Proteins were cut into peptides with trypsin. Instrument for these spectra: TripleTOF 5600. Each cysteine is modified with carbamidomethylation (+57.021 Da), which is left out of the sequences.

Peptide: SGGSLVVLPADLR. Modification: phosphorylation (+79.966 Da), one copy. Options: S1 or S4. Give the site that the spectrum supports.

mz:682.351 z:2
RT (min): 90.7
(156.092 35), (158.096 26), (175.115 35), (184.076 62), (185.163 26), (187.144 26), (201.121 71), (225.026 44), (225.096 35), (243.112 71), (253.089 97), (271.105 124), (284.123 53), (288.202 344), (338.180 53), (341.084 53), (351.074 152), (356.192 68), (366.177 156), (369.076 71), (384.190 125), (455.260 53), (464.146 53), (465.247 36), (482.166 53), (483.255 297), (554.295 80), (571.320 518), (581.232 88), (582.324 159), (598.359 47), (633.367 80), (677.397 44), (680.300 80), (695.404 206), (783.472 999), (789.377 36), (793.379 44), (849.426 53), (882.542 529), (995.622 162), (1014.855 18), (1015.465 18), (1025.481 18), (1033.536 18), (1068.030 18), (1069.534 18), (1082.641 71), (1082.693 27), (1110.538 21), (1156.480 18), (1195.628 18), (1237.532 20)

On the basis of b2 at 225.026 and y10 at 1082.641, the site that fits is S1, not S4. The modification is assigned to S1: S(ph)GGSLVVLPADLR.

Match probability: 98%
Marked peaks:
175.115 y1
288.202 y2
571.320 y5
783.472 y7
882.542 y8
995.622 y9
1082.641 y10
225.026 b2
369.076 b4
482.166 b5
581.232 b6
680.300 b7
793.379 b8
554.295 y5-NH3
271.105 b4-H3PO4
351.074 b4-H2O
384.190 b5-H3PO4
464.146 b5-H2O
483.255 b6-H3PO4
582.324 b7-H3PO4
695.404 b8-H3PO4
341.084 a4
633.367 precursor-H3PO4(2+)
201.121 int. SL
284.123 int. PAD